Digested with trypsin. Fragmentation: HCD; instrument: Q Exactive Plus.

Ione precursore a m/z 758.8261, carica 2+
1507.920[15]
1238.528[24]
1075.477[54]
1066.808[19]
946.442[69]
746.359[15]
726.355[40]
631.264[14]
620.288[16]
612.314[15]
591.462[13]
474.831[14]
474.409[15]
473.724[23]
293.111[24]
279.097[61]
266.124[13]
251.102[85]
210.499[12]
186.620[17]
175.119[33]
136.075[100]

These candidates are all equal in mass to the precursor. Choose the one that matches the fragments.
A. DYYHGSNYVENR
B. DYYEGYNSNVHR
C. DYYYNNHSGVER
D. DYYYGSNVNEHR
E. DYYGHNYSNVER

Choose B, DYYEGYNSNVHR. How many b and y ions match? 3 for A, 7 for B, 3 for C, 3 for D and 3 for E.

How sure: almost certain
Assigned peaks: 175.119 is y1; 612.314 is y5; 726.355 is y6; 946.442 is y8; 473.724 is y8 2+; 1075.477 is y9; 1238.528 is y10; 279.097 is b2; 251.102 is a2; 293.111 is YE internal; 136.075 is imm Y